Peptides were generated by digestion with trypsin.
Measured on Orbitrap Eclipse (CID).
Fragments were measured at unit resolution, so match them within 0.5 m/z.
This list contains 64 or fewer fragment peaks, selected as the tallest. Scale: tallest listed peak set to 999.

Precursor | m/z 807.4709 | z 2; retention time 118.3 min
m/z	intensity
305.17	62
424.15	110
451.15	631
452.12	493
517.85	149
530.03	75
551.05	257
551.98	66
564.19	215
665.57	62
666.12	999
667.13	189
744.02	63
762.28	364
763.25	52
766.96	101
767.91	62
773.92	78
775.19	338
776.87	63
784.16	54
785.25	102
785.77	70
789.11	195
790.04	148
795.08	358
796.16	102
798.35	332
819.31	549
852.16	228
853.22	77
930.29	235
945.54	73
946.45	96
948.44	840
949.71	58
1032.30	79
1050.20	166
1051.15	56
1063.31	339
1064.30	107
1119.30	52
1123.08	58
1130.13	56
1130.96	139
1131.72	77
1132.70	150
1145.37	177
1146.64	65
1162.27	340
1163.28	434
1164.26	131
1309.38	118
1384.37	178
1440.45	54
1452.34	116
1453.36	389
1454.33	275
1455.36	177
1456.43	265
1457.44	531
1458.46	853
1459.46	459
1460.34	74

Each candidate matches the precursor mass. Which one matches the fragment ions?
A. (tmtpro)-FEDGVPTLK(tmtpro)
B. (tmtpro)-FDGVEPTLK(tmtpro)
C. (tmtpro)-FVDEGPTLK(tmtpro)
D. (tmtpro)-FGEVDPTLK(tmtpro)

(tmtpro)-FVDEGPTLK(tmtpro), candidate C.

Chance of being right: 0.99
Annotation: 666.12: b3, 948.44: y6, 451.15: y1, 819.31: y5, 1163.28: b8, 762.28: y4, 795.08: b4, 1162.27: y8, 1063.31: y7, 798.35: precursor-H2O++, 551.05: b2, 930.29: y6-H2O, 852.16: b5, 564.19: y2, 667.13: b3 13C, 1145.37: b8-H2O or y8-NH3, 1050.20: b7, 1164.26: b8 13C, 424.15: a1, 1064.30: y7 13C, 796.16: b4 13C, 1032.30: b7-H2O, 853.22: b5 13C, 551.98: b2 13C, 1051.15: b7 13C, 763.25: y4 13C